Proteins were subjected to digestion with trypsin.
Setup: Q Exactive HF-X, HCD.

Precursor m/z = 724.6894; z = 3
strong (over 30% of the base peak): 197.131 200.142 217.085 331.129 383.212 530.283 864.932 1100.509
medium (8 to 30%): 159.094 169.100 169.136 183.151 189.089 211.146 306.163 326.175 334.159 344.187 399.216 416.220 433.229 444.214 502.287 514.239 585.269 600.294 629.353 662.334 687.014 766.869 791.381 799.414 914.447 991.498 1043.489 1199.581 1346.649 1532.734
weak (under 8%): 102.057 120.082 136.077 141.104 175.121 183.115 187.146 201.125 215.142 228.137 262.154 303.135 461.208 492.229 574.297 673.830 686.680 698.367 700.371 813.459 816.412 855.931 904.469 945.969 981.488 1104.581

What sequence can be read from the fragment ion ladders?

Since the precursor at m/z 724.6894 has charge 3+, its neutral mass is 2171.046 Da.

y fragments, read from the C-terminus, starting with one water and one proton (19.018):
y1 175.121: +156.103 = R
y2 262.154: +87.033 = S
y3 399.216: +137.062 = H
y4 514.239: +115.023 = D
y6 698.367: +184.128 = a gap (could be A + L/I, in either order)
y7 799.414: +101.047 = T
y8 914.447: +115.033 = D
y9 1043.489: +129.042 = E
y10 1100.509: +57.020 = G
y11 1199.581: +99.072 = V
y12 1346.649: +147.068 = F
y13 1532.734: +186.085 = W
Step from the last y ion to MH+: 639.32 = a gap (residues unknown)

In the b series, reading runs from the N-terminus and begins at a proton (1.007):
b2 217.085: +216.078 = a gap (could be C + L/I, or D + T, or E + S, in either order)
b3 331.129: +114.044 = N
b4 444.214: +113.085 = L/I

Joining the ladders at b 444.214 and y 1532.734: 196.11 = a gap (could be P + V, in either order)

Partial sequence: (216.078 Da)NL(196.11 Da)WFVGEDT(184.128 Da)DHSR. L = Leu or Ile.

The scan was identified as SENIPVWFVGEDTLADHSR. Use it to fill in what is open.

216.078 Da is SE, whose residues add up to 216.075.
196.11 Da is PV, whose residues add up to 196.121.
184.128 Da is LA, whose residues add up to 184.121.
Whole peptide: calculated 2171.028 Da, measured 2171.046.

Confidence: good, 90%
Interpreted peaks: 102.057 (imm E), 120.082 (imm F), 159.094 (imm W), 169.136 (int. PV-CO), 175.121 (y_1), 183.151 (int. IP-CO), 189.089 (a_2), 197.131 (int. PV), 200.142 (int. NI-CO), 211.146 (int. IP), 217.085 (b_2), 228.137 (int. NI), 262.154 (y_2), 303.135 (a_3), 306.163 (int. WF-CO), 331.129 (b_3), 334.159 (int. WF), 383.212 (int. PVW), 399.216 (y_3), 416.220 (a_4), 433.229 (int. VWF), 444.214 (b_4), 514.239 (y_4), 530.283 (int. PVWF), 600.294 (y_11^2), 629.353 (int. PVWFV), 673.830 (y_12^2), 698.367 (y_6), 766.869 (y_13^2), 799.414 (y_7), 816.412 (y_14^2), 855.931 (y_15-H2O^2), 864.932 (y_15^2), 914.447 (y_8), 1043.489 (y_9), 1100.509 (y_10), 1199.581 (y_11), 1346.649 (y_12), 1532.734 (y_13)
Likely also present: ITELSLEAVMGER/2 at m/z 724.39, with 215.142 (b_2), 344.187 (b_3), 492.229 (y_4), 662.334 (y_6), 791.381 (y_7), 904.469 (y_8), 991.498 (y_9), 1104.581 (y_10)